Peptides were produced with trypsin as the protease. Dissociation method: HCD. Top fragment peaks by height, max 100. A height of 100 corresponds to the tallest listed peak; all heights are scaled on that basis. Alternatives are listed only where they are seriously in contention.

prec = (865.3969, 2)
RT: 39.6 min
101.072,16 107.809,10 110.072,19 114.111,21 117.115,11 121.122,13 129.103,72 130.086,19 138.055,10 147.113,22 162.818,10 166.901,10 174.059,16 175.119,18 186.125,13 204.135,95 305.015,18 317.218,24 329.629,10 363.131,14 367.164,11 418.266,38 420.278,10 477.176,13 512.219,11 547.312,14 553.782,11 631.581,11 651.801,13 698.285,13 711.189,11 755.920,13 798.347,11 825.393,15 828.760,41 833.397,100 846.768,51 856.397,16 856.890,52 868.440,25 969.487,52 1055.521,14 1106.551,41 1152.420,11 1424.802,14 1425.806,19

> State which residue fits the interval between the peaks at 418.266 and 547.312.
Gap: 129.046 | Match: glutamate (E) | Residue mass: 129.043

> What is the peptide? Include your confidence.
1) M(ox)SQNFHTSYAETLGK | almost certain

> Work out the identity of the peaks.
833.397 = p-CH4SO++, 204.135 = y2, 129.103 = y1-H2O, 969.487 = y9, 856.890 = p-NH3++, 1106.551 = y10, 418.266 = y4, 868.440 = y8, 317.218 = y3, 147.113 = y1, 130.086 = y1-NH3, 110.072 = Imm-H, 856.397 = p-H2O++, 101.072 = Imm-Q, 363.131 = b3, 547.312 = y5, 186.125 = y2-H2O, 477.176 = b4, 698.285 = b12-H2O++, 553.782 = y10++

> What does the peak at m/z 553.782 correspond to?
m/z 553.782, ion y10++, the last 10 residues (HTSYAETLGK), charge 2+.